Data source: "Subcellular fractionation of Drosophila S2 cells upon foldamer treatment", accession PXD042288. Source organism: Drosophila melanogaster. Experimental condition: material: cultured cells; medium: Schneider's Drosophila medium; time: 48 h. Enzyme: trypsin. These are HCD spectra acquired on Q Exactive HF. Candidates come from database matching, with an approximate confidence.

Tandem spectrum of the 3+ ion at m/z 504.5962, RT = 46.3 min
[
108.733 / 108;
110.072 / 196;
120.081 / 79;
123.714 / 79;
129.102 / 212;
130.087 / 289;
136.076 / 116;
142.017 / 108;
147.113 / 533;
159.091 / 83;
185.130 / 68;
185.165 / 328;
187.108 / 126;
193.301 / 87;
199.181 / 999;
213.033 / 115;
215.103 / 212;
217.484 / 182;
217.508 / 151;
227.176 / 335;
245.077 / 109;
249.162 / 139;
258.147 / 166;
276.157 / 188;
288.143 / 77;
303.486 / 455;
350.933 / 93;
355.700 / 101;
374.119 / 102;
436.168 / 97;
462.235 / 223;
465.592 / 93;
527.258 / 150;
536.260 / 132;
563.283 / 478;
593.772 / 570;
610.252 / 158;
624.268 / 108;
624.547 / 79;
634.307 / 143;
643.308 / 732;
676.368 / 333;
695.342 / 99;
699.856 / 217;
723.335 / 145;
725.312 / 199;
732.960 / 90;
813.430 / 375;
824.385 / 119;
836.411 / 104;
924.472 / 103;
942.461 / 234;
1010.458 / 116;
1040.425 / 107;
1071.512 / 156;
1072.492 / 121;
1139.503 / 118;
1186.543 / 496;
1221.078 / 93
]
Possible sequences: {"ILVDEEHLTWEK": "99%"}
Mods: none | Theoretical neutral mass: 1510.7668 Da | Matched intensity: 66% | Bonds covered: 11 of 11 | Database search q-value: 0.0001 | Measured neutral mass: 1510.767 Da | Order not shown by the fragments: none
Fragment ions: 147.113: y1, 276.157: y2, 462.235: y3, 563.283: y4, 676.368: y5, 813.430: y6, 942.461: y7, 1071.512: y8, 536.260: y8++, 1186.543: y9, 593.772: y9++, 643.308: y10++, 699.856: y11++, 227.176: b2, 836.411: b7, 129.102: y1-H2O, 130.087: y1-NH3, 258.147: y2-H2O, 924.472: y7-H2O, 527.258: y8-H2O++, 634.307: y10-H2O++, 199.181: a2, 187.108: int. VD-CO, 215.103: int. VD, 245.077: int. DE, 374.119: int. DEE, 110.072: immonium H, 159.091: immonium W